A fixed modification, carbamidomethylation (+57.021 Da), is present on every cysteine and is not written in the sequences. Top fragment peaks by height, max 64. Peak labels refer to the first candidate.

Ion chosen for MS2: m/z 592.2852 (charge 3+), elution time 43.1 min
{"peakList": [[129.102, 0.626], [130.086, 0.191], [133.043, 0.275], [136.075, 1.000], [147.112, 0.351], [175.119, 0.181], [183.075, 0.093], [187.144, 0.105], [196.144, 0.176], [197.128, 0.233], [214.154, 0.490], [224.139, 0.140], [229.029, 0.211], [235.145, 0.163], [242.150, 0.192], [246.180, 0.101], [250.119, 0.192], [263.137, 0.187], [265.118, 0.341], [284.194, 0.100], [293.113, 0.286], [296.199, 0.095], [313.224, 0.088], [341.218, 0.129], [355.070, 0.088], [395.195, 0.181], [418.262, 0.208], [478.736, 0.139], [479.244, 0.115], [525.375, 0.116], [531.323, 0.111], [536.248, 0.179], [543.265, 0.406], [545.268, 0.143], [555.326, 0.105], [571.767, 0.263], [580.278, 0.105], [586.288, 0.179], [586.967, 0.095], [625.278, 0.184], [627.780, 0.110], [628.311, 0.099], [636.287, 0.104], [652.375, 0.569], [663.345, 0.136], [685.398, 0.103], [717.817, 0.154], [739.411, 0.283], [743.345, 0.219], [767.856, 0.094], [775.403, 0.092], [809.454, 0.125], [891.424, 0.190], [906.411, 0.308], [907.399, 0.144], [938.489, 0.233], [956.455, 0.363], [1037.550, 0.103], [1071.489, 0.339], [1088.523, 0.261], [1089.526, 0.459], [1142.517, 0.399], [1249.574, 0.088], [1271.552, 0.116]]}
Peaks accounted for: 129.10 = y1-H2O | 130.09 = y1-NH3 | 133.04 = immonium C(cam) | 136.08 = immonium Y | 147.11 = y1 | 214.15 = a2 | 224.14 = b2-H2O | 235.15 = VY-CO internal | 242.15 = b2 | 263.14 = VY internal | 265.12 = YE-CO internal | 293.11 = YE internal | 313.22 = a3 | 341.22 = b3 | 418.26 = y4 | 478.74 = y9++ | 536.25 = y10++ | 555.33 = y5 | 571.77 = y11++ | 586.29 = p-H2O+++ | 627.78 = y12-NH3++ | 636.29 = y12++ | 652.38 = y6 | 717.82 = y13++ | 739.41 = y7 | 956.46 = y9 | 1071.49 = y10 | 1142.52 = y11 | 1271.55 = y12
Putative IDs:
1. QLVYEADGCSPHGTLK [very high]
Modifications: only the fixed ones
Molecular formula: C76H119N21O26S
Protein match: IQ motif and SEC7 domain-containing protein 2 (IQSEC2, Q5JU85)
Residues: 618-633
Protein's organism: Homo sapiens
Measured neutral mass: 1773.834 Da

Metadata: The specimen is from Homo sapiens. Sample details: material: frontal cortex; clinical group: Alzheimer's disease. The peptides come from proteins digested with trypsin. Peptides were fragmented with HCD and the spectra were recorded on Orbitrap Eclipse.